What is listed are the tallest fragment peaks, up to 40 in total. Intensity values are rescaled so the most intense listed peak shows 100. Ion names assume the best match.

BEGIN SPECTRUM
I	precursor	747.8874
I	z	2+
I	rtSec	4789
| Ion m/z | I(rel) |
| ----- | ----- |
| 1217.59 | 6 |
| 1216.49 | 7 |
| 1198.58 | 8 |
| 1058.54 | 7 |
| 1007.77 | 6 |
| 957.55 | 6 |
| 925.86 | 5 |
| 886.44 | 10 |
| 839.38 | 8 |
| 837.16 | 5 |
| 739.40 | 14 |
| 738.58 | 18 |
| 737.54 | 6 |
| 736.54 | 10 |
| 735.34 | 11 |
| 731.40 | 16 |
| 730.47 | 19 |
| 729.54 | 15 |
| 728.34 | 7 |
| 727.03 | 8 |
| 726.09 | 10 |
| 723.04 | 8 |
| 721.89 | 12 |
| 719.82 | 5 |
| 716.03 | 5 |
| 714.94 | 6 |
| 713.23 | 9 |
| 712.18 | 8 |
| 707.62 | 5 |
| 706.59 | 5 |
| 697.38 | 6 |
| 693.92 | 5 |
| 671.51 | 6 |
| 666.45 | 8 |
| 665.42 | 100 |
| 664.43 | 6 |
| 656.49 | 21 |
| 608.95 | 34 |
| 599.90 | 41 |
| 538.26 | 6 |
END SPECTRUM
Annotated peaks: y5 at 538.26, b6 at 656.49, y8 at 839.38, b8 at 886.44, b9 at 957.55, b10 at 1058.54, b12-H2O at 1198.58, b12 at 1216.49, b12+i at 1217.59
Suggested sequence: QVVTEVTEATSALF (highly likely, 90%)
PTMs: none
Molecular formula: C66H107N15O24
Calculated monoisotopic mass: 1493.7613 Da
Share of listed intensity explained: 16%
Bonds covered: 5 of 13
Precursor neutral mass: 1493.760 Da
Order not fixed by the main ion series: Q1-V6, T7-E8, S11-A12, L13-F14

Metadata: Enzymatic digestion was performed using trypsin. Precursor fragmentation: CID. Low-resolution MS/MS; allow 0.5 m/z on fragment masses.